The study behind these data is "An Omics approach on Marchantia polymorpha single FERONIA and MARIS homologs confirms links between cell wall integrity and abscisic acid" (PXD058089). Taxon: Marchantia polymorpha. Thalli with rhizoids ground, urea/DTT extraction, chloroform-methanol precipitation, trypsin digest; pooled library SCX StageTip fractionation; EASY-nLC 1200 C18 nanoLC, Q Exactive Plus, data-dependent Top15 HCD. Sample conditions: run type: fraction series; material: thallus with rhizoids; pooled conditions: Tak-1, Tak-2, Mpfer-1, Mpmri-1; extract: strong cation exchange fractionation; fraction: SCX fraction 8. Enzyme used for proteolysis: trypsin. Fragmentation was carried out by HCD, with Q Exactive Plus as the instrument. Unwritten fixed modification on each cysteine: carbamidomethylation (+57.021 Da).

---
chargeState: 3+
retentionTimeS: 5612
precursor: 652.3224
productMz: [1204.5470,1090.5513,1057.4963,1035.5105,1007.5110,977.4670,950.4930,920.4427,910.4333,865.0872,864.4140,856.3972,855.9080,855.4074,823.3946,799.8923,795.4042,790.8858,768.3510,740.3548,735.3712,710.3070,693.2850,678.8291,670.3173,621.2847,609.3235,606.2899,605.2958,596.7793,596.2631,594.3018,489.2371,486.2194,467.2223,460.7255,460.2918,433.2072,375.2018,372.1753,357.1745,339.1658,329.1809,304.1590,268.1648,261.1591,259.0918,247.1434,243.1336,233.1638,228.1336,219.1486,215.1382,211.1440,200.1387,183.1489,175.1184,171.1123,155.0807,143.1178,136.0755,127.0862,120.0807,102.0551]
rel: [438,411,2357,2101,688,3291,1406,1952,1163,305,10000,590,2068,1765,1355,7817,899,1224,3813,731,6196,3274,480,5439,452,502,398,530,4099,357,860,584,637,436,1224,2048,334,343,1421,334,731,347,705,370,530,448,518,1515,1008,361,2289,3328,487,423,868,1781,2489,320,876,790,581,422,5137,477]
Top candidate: no peptide assigned
Measured neutral mass: 1953.945 Da